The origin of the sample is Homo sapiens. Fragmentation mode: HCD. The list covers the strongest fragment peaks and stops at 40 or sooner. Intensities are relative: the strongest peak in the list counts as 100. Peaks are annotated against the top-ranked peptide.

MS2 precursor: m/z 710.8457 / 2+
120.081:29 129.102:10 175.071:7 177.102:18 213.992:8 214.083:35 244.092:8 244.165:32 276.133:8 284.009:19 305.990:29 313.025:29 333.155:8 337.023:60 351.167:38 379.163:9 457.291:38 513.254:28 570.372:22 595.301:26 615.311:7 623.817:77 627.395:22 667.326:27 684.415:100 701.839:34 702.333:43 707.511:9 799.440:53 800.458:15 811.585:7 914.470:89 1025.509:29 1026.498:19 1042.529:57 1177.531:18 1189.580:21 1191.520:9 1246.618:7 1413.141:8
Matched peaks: y2+ +PK = 244.165; y4+ +GR = 457.291; y5+ +L = 570.372; y6+ +G = 627.395; y7+ +G = 684.415; y8+ +D = 799.440; y9+ +D = 914.470; y10+ +Q = 1042.529; y11+ +F = 1189.580; y11++ = 595.301; y12+ +G = 1246.618; y12++ = 623.817; y13++ +S = 667.326; b2+ +SS = 175.071; b4+ +GF = 379.163; b12+ = 1177.531; y1-H2O+ = 129.102; y10-NH3+ = 1025.509; y10-NH3++ = 513.254; b3-H2O+ = 214.083; a4+ = 351.167; precursor-H2O++ = 701.839; precursor-NH3++ = 702.333; internal-QD = 244.092; internal-FQ = 276.133; internal-GFQ = 333.155; imm. F = 120.081
Proposed peptide: SSGFQDDGGLGRPK 99%
Elemental formula: C59H93N19O22 | Theoretical neutral mass: 1419.6743 Da | Precursor mass error: +1.8 ppm | Backbone bonds with an ion: 11 of 13 | Organism: Homo sapiens